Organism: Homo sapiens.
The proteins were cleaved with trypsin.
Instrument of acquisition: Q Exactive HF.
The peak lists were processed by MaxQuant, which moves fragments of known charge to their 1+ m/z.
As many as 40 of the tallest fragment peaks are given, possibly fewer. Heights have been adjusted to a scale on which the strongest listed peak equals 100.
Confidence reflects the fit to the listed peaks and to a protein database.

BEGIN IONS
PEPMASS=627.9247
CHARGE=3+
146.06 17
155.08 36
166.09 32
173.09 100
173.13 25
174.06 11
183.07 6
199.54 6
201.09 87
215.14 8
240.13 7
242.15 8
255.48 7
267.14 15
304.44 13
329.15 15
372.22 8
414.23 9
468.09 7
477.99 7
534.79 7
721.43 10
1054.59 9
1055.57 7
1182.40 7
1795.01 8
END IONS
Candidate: [+42.0106]-MSDQDHSMDEM[+15.9949]TAVVK (prob. 25%) or [+42.0106]-MSDQDHSM[+15.9949]DEMTAVVK (prob. 20%) or [+42.0106]-M[+15.9949]SDQDHSMDEMTAVVK (prob. 10%)
Fragment annotation for the leading candidate: y3++ at 173.13, b1 at 174.06